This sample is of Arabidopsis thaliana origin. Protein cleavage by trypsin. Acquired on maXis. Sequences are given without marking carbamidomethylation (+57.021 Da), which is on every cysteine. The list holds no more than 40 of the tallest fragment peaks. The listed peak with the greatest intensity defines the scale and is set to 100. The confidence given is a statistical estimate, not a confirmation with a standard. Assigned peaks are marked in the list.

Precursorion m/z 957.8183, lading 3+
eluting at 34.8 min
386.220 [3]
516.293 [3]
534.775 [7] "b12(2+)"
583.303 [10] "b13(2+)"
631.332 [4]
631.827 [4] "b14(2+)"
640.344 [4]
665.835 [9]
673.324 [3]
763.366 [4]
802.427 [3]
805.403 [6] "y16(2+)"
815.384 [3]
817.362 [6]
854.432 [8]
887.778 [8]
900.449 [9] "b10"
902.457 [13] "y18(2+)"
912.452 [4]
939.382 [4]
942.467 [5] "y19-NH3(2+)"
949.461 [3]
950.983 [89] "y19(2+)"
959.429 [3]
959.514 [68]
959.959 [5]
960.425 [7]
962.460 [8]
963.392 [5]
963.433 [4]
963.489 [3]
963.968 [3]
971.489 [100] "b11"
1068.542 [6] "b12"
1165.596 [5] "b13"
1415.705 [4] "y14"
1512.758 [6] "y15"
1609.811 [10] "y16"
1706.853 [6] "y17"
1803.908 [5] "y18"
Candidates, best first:
* RVDAGGASSVAPPPPPPTNVESGGEEVAVK [60%]
* something unlisted [40%]
Measured neutral mass: 2870.433 Da